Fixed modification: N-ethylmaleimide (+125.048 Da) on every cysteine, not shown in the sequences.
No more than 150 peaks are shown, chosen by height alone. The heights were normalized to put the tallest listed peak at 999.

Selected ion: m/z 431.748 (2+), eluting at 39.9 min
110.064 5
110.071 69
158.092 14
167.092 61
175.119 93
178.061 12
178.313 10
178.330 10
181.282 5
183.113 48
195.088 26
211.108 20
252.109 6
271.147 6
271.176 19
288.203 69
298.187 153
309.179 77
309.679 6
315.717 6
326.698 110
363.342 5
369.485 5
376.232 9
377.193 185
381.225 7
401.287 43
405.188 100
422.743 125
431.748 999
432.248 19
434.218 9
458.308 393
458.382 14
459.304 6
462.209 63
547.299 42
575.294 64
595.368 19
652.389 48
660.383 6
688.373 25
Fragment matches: 175.119 y1 +R, 288.203 y2 +L, 401.287 y3 +I, 458.308 y4 +G, 595.368 y5 +H, 298.187 y5 2+, 652.389 y6 +G, 326.698 y6 2+, 376.232 y7 2+ +V, 211.108 b2 +(pyro)-QV, 405.188 b4 +GH, 462.209 b5 +G, 575.294 b6 +I, 688.373 b7 +L, 158.092 y1-NH3, 271.176 y2-NH3, 183.113 a2, 377.193 a4, 434.218 a5, 547.299 a6, 660.383 a7, 422.743 precursor-H2O 2+, 431.748 precursor 2+, 167.092 int. GH-CO, 195.088 int. GH, 252.109 int. GHG, 110.071 imm H, 432.248 precursor 2+ iso1
Candidates, best first:
- (pyro)-QVGHGILR, almost certain
Mods: cyclisation to pyroglutamate on the N-terminus
Elemental formula: C38H63N13O10
Calculated mass: 861.4821 Da
Share of listed intensity explained: 94%
Cleavages seen: 7 of 7
Observed mass: 861.481 Da

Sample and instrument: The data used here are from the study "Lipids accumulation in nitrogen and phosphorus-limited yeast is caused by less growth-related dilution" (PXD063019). Species listed for the study: Yarrowia lipolytica and Rhodotorula toruloides. Recorded for this sample: strain: IFO0880; material: cells; method: label-free data-dependent acquisition, Orbitrap Fusion Lumos. Protease used: trypsin. Note that fragmentation was by HCD.